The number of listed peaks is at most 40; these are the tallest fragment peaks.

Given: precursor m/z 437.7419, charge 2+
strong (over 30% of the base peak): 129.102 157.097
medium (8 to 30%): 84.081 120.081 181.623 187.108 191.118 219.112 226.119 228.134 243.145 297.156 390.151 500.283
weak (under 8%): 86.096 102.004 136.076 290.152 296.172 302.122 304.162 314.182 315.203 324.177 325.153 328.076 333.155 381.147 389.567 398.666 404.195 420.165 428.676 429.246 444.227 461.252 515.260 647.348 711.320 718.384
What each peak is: 187.108 [y2], 315.203 [y3], 429.246 [y4], 500.283 [y5], 647.348 [y6], 324.177 [y6++], 718.384 [y7], 157.097 [b2], 228.134 [b3], 129.102 [a2], 191.118 [internal AF-CO], 219.112 [internal AF], 243.145 [internal NK], 290.152 [internal AFA], 314.182 [internal ANK], 333.155 [internal FAN], 404.195 [internal AFAN], 461.252 [internal FANK], 84.081 [imm K-NH3], 120.081 [imm F]
Candidate sequences:
#1 GVAFANKPA (99%)
Molecular formula: C40H63N11O11 | Calculated monoisotopic mass: 873.4709 Da | Error: -1.8 ppm | Cleavages seen: 6 of 8 | Peptide ends: one end was not made by the enzyme | Order not fixed by the main ion series: G1-V2, P8-A9

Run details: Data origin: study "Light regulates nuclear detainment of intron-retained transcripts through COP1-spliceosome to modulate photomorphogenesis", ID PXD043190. Taxon: Arabidopsis thaliana. Sample conditions: genotype: DCS3 overexpression (HA tag); treatment: immunoprecipitation bait DCS3 (HA tag). Peptides were generated by digestion with trypsin. Fragmentation by HCD; spectra measured on Orbitrap Fusion.